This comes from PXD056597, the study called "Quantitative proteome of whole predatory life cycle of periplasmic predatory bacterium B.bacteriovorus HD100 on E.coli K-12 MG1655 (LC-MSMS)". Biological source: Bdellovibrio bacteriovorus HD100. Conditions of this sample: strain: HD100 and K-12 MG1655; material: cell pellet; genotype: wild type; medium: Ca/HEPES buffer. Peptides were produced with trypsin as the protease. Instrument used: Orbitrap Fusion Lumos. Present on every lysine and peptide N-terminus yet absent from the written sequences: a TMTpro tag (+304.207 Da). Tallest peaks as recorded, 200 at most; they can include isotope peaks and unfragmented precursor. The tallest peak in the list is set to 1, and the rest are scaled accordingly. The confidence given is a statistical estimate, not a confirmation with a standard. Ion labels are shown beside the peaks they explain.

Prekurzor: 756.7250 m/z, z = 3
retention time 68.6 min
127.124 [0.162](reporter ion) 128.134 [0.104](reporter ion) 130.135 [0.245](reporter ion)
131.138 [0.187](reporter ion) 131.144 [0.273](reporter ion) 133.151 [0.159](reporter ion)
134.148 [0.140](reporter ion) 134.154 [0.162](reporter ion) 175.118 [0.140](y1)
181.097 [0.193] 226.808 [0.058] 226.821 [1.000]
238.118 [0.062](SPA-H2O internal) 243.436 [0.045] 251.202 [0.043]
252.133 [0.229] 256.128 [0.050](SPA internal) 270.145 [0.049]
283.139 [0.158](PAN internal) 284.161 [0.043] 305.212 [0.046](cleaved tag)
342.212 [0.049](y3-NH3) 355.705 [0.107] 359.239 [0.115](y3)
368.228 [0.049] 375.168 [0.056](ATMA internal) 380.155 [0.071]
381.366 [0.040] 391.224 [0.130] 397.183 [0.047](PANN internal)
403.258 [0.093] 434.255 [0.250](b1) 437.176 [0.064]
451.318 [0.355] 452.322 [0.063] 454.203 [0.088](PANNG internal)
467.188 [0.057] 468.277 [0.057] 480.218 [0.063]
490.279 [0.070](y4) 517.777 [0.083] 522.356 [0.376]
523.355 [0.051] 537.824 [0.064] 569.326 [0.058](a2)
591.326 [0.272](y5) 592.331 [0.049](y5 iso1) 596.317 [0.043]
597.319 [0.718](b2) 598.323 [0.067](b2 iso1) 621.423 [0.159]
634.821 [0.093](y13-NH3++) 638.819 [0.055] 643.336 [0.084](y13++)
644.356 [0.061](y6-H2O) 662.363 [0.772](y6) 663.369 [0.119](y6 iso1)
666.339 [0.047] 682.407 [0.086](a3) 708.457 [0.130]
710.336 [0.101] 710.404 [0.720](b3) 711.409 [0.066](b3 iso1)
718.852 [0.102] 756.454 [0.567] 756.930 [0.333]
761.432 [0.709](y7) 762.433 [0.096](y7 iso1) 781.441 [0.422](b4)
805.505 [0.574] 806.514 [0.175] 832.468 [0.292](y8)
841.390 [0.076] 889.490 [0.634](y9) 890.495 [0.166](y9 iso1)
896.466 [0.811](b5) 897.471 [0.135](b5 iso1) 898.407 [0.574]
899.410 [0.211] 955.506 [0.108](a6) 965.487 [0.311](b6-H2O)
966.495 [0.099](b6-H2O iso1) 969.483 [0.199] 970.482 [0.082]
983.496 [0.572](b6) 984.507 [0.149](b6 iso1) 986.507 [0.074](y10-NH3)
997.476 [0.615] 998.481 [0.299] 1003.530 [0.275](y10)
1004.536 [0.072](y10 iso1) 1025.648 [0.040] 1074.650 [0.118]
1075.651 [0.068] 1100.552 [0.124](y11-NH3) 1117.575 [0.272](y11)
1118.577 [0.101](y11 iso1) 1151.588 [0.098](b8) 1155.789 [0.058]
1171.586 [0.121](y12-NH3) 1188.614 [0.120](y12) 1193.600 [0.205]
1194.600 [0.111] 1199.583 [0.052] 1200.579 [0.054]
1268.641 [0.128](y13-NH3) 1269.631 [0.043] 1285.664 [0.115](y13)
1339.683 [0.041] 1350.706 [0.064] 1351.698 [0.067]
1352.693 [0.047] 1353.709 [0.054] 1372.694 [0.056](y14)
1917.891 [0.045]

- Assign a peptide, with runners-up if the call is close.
  - EYLADSPANNGAVATMAIR (very strong, 99%)